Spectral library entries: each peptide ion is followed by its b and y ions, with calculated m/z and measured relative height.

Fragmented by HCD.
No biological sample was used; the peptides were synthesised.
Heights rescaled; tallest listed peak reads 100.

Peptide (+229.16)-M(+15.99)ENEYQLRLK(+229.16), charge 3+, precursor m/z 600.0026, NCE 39
323.234 5 y3^2+
376.276 87 y1
377.206 7 b1
379.776 13 y4^2+
443.805 8 y5^2+
489.360 86 y2
506.248 5 b2
525.337 100 y6^2+
589.858 9 y7^2+
620.291 5 b3
645.461 3 y3
646.880 36 y8^2+
655.324 2 b8^2+
711.401 42 y9^2+
749.334 16 b4
758.545 2 y4
886.604 3 y5
912.397 5 b5
1040.456 2 b6
1049.667 2 y6
1178.709 2 y7

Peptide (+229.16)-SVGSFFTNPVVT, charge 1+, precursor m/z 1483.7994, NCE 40
219.134 2 y2
317.202 95 b1
415.255 2 y4
416.271 44 b2
473.292 59 b3
560.324 100 b4
707.393 56 b5
854.461 25 b6
955.509 8 b7
1069.552 11 b8
1166.604 1 b9

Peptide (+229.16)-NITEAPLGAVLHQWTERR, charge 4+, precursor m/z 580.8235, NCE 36
166.114 1 y2^2+
175.119 17 y1
331.220 6 y2
344.213 15 b1
451.578 1 y11^3+
457.297 20 b2
506.757 7 y7^2+
521.623 13 y13^3+
558.345 17 b3
563.299 8 y8^2+
612.833 8 y9^2+
648.352 8 y10^2+
676.863 100 y11^2+
687.387 78 b4
733.405 52 y12^2+
758.425 55 b5
781.931 79 y13^2+
817.450 10 y14^2+
875.448 2 y6
881.971 6 y15^2+

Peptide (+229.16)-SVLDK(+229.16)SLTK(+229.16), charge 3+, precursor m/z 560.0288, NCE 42
317.202 81 b1
376.276 64 y1
416.271 56 b2
477.323 55 y2
501.323 12 b5^2+
517.852 100 y5^2+
529.355 26 b3
544.839 21 b6^2+
575.366 15 y6^2+
590.407 21 y3
601.381 15 b7^2+
631.908 20 y7^2+
644.382 89 b4
651.905 9 b8^2+
677.440 34 y4
681.442 13 y8^2+
1001.640 2 b5
1034.697 3 y5
1149.724 3 y6
1201.756 2 b7

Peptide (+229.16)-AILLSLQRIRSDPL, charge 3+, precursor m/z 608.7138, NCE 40
229.155 48 y2
301.207 31 b1
414.291 65 b2
527.375 100 b3
562.871 10 b8^2+
587.315 7 y5
619.413 3 b9^2+
640.460 41 b4
700.399 10 y6
705.925 7 y12^2+
727.492 38 b5
740.980 7 b11^2+
762.467 3 y13^2+
798.493 3 b12^2+